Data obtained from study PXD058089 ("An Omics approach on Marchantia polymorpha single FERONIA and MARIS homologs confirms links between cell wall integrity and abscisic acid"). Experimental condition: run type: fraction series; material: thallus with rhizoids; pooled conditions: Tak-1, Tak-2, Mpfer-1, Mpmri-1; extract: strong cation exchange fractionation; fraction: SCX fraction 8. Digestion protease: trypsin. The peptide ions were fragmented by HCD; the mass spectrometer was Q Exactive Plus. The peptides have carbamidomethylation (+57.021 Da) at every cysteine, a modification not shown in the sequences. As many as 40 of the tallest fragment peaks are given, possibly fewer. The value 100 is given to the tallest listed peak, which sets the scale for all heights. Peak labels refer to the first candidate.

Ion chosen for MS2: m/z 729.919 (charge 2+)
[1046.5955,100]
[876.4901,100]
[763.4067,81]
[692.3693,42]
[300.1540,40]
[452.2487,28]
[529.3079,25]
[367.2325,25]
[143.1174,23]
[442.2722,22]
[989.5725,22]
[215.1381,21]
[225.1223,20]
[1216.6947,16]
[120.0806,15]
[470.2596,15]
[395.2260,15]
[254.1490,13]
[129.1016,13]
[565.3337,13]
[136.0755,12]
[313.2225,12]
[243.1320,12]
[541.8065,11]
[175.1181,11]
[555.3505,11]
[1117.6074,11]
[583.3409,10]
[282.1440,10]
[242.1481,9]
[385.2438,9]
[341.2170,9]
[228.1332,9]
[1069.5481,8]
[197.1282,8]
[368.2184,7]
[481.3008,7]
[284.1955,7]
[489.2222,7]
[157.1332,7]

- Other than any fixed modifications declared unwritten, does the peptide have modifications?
  No modification to report.

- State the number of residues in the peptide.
  Residues: 14.

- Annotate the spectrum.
  175.1181 is y1, 442.2722 is y4, 529.3079 is y5, 692.3693 is y6, 763.4067 is y7, 876.4901 is y8, 989.5725 is y9, 1046.5955 is y10, 1216.6947 is y12, 243.1320 is b2, 300.1540 is b3, 470.2596 is b5, 583.3409 is b6, 225.1223 is b2-H2O, 282.1440 is b3-H2O, 395.2260 is b4-H2O, 452.2487 is b5-H2O, 565.3337 is b6-H2O, 215.1381 is a2, 555.3505 is a6, 228.1332 is int. GIG, 284.1955 is int. LGI, 341.2170 is int. LGIG, 136.0755 is Y immonium

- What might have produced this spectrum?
  ELGIGIIAYSPLGR [confident]